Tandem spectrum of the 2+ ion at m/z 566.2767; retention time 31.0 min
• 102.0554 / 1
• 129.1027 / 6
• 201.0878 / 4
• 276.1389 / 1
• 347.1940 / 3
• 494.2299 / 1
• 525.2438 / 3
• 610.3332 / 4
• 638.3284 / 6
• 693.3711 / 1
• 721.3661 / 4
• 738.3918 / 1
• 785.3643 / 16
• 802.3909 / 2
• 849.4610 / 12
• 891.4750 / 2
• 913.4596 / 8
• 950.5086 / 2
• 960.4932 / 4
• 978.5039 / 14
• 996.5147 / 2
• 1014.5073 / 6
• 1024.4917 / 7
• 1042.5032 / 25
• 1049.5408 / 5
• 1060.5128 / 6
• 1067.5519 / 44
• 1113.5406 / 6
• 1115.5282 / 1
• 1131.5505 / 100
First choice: (-17.03)-QEQRIM(+15.99)KEA
Conf.: 99%
Modifications: cyclisation to pyroglutamate on the N-terminus and oxidation on M6 | Error: -0.1 ppm | Share of listed intensity explained: 73% | Bond coverage: 6 of 8 | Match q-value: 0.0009 | Neutral mass: 1130.539 Da | Order not fixed by the main ion series: Q1-E2, Q3-R4
Explained peaks: 347.19 -> y3, 494.23 -> y4, 891.48 -> y7, 525.24 -> b4, 638.33 -> b5, 785.36 -> b6, 913.46 -> b7, 1042.50 -> b8, 201.09 -> y2-H2O, 721.37 -> b6-CH4SO, 849.46 -> b7-CH4SO, 978.50 -> b8-CH4SO, 1024.49 -> b8-H2O, 610.33 -> a5, 1014.51 -> a8, 1131.55 -> precursor, 102.06 -> immonium E

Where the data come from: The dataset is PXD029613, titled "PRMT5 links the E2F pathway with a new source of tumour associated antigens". Source organism: Homo sapiens. Immunopeptidomics of HLA class I peptides from HCT116 colon cancer cells treated with the PRMT5 inhibitor T1-44 or DMSO vehicle. The aim is to find retained-intron-derived peptides presented on MHC class I after PRMT5 inhibition. The sample: strain: HCT116; material: colon cancer cells. These are peptides measured without any protease digest. The instrument in this experiment was Orbitrap Fusion Lumos.